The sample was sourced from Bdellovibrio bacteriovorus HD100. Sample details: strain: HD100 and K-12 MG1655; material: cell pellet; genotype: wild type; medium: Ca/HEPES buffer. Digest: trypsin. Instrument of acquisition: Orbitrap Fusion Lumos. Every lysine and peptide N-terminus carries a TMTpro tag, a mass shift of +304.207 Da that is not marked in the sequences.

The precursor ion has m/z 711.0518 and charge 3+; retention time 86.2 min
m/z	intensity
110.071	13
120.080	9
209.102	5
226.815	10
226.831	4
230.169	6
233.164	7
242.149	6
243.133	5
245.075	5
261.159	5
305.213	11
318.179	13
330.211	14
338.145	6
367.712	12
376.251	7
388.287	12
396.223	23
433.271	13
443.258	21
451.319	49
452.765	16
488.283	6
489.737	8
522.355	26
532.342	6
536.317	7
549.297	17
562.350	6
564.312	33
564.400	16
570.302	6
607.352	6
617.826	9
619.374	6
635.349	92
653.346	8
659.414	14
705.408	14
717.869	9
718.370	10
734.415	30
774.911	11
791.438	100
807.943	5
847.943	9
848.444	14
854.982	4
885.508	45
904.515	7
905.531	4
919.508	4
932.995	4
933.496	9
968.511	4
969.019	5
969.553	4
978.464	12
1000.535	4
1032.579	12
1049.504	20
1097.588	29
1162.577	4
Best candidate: NLSDEDAIEEFLK (confidence 0.99)
Modified residues: only the fixed ones
Formula: C82[13C]14H153N17[15N]4O32
Calculated monoisotopic mass: 2130.1342 Da
Explained intensity: 18%
From protein: Penicillin-binding protein 1A (mrcA, Q6MRC8)
Position in protein: 327-339
Measured neutral mass: 2130.134 Da
Order not fixed by the main ion series: N1-L2, D4-D6, E9-F11
Fragment ions:
ion	m/z
immonium F	120.080
tag ion	305.213
y1	451.319
b2	532.342
y2	564.400
b3	619.374
y12-18(2+)	847.943
y12-17(2+)	848.444
y5	969.553
b6	978.464
b7	1049.504
b8	1162.577
Further peaks fit a co-eluting peptide: AGMAVGLAGLFIEAHPDPEHAK/4 at m/z 710.64, with b2 433.271, y2 522.355, b3 564.312, b4 635.349, y3 659.414, b5 734.415, b6 791.438, y5 885.508, b7 904.515, y6 1000.535, b9 1032.579, y7 1097.588